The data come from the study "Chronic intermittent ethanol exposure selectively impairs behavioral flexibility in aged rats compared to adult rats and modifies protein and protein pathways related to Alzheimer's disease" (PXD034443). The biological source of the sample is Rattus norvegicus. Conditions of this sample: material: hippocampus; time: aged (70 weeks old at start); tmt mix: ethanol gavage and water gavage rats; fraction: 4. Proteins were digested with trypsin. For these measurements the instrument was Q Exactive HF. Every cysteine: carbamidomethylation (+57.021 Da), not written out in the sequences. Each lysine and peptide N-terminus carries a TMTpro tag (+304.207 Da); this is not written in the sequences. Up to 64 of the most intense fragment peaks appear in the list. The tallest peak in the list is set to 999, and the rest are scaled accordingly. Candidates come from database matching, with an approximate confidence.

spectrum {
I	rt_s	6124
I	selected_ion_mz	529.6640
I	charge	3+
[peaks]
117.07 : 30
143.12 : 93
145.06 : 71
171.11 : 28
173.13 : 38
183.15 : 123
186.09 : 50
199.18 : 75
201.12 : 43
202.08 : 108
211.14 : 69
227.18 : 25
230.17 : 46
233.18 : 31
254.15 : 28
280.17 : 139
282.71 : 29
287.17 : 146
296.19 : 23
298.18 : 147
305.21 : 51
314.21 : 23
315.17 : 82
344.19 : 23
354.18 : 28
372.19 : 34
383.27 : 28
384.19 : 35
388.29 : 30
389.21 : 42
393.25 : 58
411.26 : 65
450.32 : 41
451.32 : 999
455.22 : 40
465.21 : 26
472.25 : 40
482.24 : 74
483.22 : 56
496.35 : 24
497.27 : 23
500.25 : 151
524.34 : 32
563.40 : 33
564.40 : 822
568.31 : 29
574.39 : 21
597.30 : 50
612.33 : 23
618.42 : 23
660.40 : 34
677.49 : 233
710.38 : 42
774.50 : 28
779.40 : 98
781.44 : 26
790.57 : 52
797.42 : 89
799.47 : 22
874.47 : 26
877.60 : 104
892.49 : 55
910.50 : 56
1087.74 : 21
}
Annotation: 451.32 is y1 +K, 564.40 is y2 +I, 282.71 is y2++, 677.49 is y3 +I, 790.57 is y4 +I, 797.42 is b4, 910.50 is b5 +I, 779.40 is b4-H2O, 892.49 is b5-H2O, 199.18 is internal II-CO, 202.08 is internal SN, 227.18 is internal II, 315.17 is internal SNI, 305.21 is tag ion
Candidate peptides:
1. YQSNIIIK, 70%
2. YQNSIIIK, 20%
Observed mass: 1585.970 Da